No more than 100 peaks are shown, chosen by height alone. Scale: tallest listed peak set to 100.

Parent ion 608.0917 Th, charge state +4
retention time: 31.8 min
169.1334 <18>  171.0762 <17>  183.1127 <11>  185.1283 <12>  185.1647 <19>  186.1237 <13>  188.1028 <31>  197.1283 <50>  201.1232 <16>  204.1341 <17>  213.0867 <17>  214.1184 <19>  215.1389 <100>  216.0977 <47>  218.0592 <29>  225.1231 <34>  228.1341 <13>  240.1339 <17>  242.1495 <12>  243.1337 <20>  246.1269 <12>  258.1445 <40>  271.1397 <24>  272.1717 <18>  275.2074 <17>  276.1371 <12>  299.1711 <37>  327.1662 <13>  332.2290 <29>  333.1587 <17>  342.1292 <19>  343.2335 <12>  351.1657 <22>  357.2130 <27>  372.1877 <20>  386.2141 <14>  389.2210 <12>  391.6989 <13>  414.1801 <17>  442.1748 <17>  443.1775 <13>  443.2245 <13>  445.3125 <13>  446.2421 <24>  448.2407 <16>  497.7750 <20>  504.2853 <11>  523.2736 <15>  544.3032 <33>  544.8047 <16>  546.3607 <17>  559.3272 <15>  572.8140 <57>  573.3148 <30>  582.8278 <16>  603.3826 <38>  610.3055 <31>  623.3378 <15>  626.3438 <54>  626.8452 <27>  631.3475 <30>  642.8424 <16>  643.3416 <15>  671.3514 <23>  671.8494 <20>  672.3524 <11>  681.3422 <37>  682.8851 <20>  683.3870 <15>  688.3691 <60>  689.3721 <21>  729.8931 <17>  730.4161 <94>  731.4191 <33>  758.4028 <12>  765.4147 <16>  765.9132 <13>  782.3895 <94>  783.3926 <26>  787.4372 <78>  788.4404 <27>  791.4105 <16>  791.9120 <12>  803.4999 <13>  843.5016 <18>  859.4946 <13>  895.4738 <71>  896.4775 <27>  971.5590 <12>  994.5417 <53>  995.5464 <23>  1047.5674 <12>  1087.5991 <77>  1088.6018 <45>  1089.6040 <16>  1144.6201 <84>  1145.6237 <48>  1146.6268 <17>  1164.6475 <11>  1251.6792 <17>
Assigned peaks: b6+ at 730.4161, y10+ at 1144.6201, y10++ at 572.8140, y10+ iso1 at 1145.6237, internal VSA at 258.1445, y5+ at 603.3826, b6+ iso1 at 731.4191, b5+ at 631.3475, y10++ iso1 at 573.3148, y2+ at 332.2290, internal GVN at 271.1397, y12-H2O++ at 671.3514, y12-H2O++ iso1 at 671.8494, b13-H2O++ at 682.8851, internal GVNT at 372.1877, internal PDE at 342.1292, b7+ at 843.5016, y13++ at 729.8931, y10+ iso2 at 1146.6268, internal VSA-H2O at 240.1339, y11++ at 623.3378, b13-H2O++ iso1 at 683.3870, y3+ at 445.3125, internal AGV at 228.1341, internal TPDE at 443.1775, y7+ at 803.4999, b2+ at 276.1371, y9+ at 1047.5674, b3+ at 389.2210, internal IAG at 242.1495, b9+ at 971.5590, y14++ at 758.4028, y12-H2O++ iso2 at 672.3524
Peptide matches:
* M(ox)KLIEVIAGVNTPDETVSAIK(cam)K, 35%
* M(ox)KLIEVIAGVNTPDETVSAIKK(cam), 35%
Localization is not certain.
Precursor neutral mass: 2428.338 Da

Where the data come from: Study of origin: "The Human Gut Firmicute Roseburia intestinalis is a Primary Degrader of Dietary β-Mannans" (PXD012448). The material is from Roseburia intestinalis L1-82. Sample conditions: strain: L1-82; genome: PRJNA30005; medium: YCFA with 0.5% glucose; time: mid-exponential phase. Enzyme used for proteolysis: trypsin. Spectra from Q Exactive, fragmentation method HCD.